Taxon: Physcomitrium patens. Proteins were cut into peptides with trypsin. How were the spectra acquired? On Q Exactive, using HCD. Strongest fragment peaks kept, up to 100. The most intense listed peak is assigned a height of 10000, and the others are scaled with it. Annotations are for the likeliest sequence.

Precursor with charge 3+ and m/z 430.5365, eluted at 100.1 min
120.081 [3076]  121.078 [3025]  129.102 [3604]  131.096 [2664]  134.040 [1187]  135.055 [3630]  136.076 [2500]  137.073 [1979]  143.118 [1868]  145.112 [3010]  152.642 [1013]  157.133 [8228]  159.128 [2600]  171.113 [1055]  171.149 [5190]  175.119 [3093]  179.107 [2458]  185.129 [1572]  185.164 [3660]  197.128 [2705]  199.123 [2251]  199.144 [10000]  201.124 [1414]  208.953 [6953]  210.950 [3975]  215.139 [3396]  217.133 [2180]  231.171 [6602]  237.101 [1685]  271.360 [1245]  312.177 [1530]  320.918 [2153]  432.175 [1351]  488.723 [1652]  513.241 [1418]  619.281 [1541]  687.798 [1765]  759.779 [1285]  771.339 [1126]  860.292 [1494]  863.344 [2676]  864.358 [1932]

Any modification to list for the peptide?
Yes, record carbamidomethylation on C8.

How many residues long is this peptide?
It has 10 residues.

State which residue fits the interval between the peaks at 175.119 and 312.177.
Difference 137.058, in line with histidine (H) (residue mass 137.059).

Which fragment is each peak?
175.12 y1+ | 312.18 y2+ | 619.28 y4+ | 863.34 y6+ | 432.18 y6++ | 488.72 y7++ | 185.13 b2+ | 157.13 a2+ | 120.08 immonium F

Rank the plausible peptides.
AIEIDEFC[Carbamidomethyl]HR
How sure: 99%